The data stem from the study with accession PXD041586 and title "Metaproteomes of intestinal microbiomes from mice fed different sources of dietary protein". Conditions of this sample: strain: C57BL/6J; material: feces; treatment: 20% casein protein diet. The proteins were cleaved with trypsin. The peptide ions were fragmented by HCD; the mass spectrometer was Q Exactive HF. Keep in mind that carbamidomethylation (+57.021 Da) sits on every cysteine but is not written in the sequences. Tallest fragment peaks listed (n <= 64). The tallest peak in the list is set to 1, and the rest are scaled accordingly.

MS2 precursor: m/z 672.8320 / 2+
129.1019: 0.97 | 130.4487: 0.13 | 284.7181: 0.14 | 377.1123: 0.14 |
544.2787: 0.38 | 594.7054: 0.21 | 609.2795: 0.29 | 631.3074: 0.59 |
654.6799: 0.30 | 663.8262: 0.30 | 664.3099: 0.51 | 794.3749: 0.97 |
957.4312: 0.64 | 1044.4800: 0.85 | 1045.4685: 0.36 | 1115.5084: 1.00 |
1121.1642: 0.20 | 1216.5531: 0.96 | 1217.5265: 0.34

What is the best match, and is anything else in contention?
{"KTASYYSPSGQR": 0.99}

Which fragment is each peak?
1115.51 [y10] | 794.37 [y7] | 1216.55 [y11] | 1044.48 [y9] | 957.43 [y8] | 631.31 [y6] | 664.31 [prec-NH3++] | 544.28 [y5] | 663.83 [prec-H2O++]

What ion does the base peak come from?
The annotation at m/z 1115.5084 is y10, which stands for the last 10 residues (ASYYSPSGQR), charge 1+.

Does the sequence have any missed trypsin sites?
The count is 1, after K1.

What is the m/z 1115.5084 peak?
Peak m/z 1115.5084 -> y10: the last 10 residues (ASYYSPSGQR), charge 1+.